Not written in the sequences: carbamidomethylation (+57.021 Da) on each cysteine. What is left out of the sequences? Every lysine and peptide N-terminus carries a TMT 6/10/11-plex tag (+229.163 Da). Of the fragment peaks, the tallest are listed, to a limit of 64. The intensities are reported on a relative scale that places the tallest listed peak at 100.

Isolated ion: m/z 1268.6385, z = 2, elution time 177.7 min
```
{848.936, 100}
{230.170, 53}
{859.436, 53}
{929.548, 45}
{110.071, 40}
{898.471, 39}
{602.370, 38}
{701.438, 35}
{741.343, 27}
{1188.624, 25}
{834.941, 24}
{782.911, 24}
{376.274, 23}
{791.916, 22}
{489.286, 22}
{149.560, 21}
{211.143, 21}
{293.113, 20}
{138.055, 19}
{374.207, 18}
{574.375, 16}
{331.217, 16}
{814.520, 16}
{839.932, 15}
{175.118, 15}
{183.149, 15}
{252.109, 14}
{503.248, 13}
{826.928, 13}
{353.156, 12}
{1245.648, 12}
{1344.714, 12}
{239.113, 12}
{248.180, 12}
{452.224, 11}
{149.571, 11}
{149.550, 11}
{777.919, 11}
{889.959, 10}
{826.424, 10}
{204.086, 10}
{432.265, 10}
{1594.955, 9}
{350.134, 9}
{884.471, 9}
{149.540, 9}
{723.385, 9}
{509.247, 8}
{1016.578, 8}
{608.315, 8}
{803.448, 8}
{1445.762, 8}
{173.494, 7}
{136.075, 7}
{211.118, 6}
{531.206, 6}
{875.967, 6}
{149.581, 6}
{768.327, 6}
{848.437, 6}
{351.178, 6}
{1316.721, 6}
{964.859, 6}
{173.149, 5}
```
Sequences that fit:
1. TTGIVLDSGDGVTHNVPIYEGY - 99%
Molecular formula: C110[13C]4H175N26[15N]O38
Precursor mass error: -2.8 ppm
Explained intensity: 70%
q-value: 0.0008
Measured neutral mass: 2535.262 Da
Stretches of unproven order: G9-D10, P17-I18, Y19-Y22
Peaks accounted for: b15 2+ (848.936) | cleaved tag (230.170) | b7 (929.548) | immonium H (110.071) | b16 2+ (898.471) | b4 (602.370) | b5 (701.438) | y6 (741.343) | b10 (1188.624) | b14-H2O 2+ (782.911) | b14 2+ (791.916) | b3 (489.286) | int. PI (211.143) | int. YE (293.113) | int. PIY (374.207) | a4 (574.375) | b1 (331.217) | b6 (814.520) | b15-H2O 2+ (839.932) | int. PI-CO (183.149) | int. HN (252.109) | int. PIYE (503.248) | int. THN (353.156) | b11 (1245.648) | b12 (1344.714) | int. TH (239.113) | int. VTHN (452.224) | b16-NH3 2+ (889.959) | b2 (432.265) | y3-H2O (350.134) | b8 (1016.578) | b13 (1445.762) | immonium Y (136.075) | int. TH-CO (211.118) | y4 (531.206) | int. HNV (351.178) | a12 (1316.721)

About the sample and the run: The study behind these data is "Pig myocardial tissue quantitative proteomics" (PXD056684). The sample originates from Sus scrofa domesticus. Sample conditions: strain: Large White; material: myocardial tissue. Proteins were digested with trypsin. The mass spectrometer used was Orbitrap Fusion, with HCD as the fragmentation method.